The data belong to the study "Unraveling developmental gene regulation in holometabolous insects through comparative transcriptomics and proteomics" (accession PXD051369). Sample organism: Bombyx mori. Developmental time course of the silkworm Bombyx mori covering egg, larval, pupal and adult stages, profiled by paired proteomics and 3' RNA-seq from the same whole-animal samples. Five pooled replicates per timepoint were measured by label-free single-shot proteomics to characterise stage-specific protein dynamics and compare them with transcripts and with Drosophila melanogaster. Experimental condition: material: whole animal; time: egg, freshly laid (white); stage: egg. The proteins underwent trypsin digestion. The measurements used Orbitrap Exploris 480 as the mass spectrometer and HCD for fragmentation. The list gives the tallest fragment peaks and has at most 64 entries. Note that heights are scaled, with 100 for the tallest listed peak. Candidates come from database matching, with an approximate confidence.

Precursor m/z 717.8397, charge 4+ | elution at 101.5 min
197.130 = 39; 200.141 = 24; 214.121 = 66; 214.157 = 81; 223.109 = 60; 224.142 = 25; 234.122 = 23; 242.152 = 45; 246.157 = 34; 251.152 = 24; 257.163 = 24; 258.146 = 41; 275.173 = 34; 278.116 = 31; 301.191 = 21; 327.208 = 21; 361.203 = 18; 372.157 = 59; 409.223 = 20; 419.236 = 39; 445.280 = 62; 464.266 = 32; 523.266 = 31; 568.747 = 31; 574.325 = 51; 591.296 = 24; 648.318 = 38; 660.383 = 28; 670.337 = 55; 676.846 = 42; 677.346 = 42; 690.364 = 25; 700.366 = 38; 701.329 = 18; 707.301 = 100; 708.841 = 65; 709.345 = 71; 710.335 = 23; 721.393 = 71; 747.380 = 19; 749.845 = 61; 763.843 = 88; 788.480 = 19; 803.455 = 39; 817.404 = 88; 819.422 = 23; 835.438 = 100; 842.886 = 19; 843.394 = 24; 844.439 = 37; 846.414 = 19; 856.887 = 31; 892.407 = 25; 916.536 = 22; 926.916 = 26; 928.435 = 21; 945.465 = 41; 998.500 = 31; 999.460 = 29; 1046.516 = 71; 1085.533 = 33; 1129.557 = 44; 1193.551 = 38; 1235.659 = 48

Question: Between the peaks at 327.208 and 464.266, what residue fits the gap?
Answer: Measured gap 137.058 versus residue mass 137.059: a match to histidine (H).

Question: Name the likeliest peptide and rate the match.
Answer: NVLHMDSSDHYGGLWASYNFEGLQK
Reliability: highly likely

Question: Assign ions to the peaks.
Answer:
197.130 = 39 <none>; 200.141 = 24 <none>; 214.121 = 66 <b2>; 214.157 = 81 <none>; 223.109 = 60 <none>; 224.142 = 25 <none>; 234.122 = 23 <none>; 242.152 = 45 <none>; 246.157 = 34 <none>; 251.152 = 24 <none>; 257.163 = 24 <y2-H2O>; 258.146 = 41 <y2-NH3>; 275.173 = 34 <y2>; 278.116 = 31 <internal YGG>; 301.191 = 21 <none>; 327.208 = 21 <b3>; 361.203 = 18 <y6^2+>; 372.157 = 59 <none>; 409.223 = 20 <y7-H2O^2+>; 419.236 = 39 <none>; 445.280 = 62 <y4>; 464.266 = 32 <b4>; 523.266 = 31 <none>; 568.747 = 31 <b10^2+>; 574.325 = 51 <y5>; 591.296 = 24 <none>; 648.318 = 38 <none>; 660.383 = 28 <none>; 670.337 = 55 <none>; 676.846 = 42 <none>; 677.346 = 42 <none>; 690.364 = 25 <none>; 700.366 = 38 <none>; 701.329 = 18 <none>; 707.301 = 100 <b13^2+>; 708.841 = 65 <none>; 709.345 = 71 <none>; 710.335 = 23 <b6>; 721.393 = 71 <y6>; 747.380 = 19 <none>; 749.845 = 61 <none>; 763.843 = 88 <b14^2+>; 788.480 = 19 <none>; 803.455 = 39 <none>; 817.404 = 88 <none>; 819.422 = 23 <none>; 835.438 = 100 <y7>; 842.886 = 19 <none>; 843.394 = 24 <none>; 844.439 = 37 <none>; 846.414 = 19 <none>; 856.887 = 31 <b15^2+>; 892.407 = 25 <b16^2+>; 916.536 = 22 <none>; 926.916 = 26 <b17-H2O^2+>; 928.435 = 21 <none>; 945.465 = 41 <none>; 998.500 = 31 <y8>; 999.460 = 29 <none>; 1046.516 = 71 <none>; 1085.533 = 33 <y9>; 1129.557 = 44 <none>; 1193.551 = 38 <none>; 1235.659 = 48 <none>